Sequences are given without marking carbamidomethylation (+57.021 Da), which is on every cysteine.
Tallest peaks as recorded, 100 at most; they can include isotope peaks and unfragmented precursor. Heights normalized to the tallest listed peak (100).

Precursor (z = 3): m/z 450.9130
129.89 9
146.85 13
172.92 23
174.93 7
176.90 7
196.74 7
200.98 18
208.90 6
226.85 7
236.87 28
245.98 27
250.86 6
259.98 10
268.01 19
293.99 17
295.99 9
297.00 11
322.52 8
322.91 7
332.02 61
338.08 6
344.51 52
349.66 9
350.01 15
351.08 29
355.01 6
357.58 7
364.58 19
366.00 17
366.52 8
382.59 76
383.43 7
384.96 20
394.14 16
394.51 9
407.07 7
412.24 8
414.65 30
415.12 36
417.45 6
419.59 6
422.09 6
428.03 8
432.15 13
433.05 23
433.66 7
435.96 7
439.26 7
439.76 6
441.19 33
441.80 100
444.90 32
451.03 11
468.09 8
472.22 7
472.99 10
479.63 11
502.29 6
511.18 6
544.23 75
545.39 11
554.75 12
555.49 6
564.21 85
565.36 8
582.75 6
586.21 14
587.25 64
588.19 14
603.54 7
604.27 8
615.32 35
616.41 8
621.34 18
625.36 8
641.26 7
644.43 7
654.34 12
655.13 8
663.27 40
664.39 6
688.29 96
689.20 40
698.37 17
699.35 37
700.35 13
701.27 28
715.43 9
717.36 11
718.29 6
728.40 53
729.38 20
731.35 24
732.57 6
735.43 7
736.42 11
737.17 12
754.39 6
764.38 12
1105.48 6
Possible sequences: {"HVVDIVTPDEVK": "98%"}
Formula: C60H99N15O20
Precursor mass error: -1.4 ppm
Backbone bonds with an ion: 4 of 11
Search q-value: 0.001
Neutral mass: 1349.717 Da
Marked peaks: 245.98 [y2+ or y4++]; 332.02 [b6++]; 344.51 [y6++]; 382.59 [b7++]; 394.14 [y7++]; 433.05 [b4-H2O+]; 444.90 [p-H2O+++]; 472.22 [y4-H2O+]; 479.63 [b9-H2O++]; 544.23 [b10-H2O++]; 564.21 [b5+]; 565.36 [b5+ 13C]; 587.25 [y5+]; 588.19 [y5+ 13C]; 663.27 [b6+]; 664.39 [b6+ 13C]; 688.29 [y6+]; 689.20 [y6+ 13C]; 764.38 [b7+]; 1105.48 [b10+]

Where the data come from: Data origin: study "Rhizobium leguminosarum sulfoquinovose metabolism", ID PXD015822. This sample is of Rhizobium cf. leguminosarum origin. Experimental condition: material: whole cell lysate; treatment: sulfoquinovose. The digest was prepared with trypsin. MS/MS on LTQ Orbitrap Elite, fragmentation by CID. Fragment masses are of low resolution, good to about 0.5 m/z.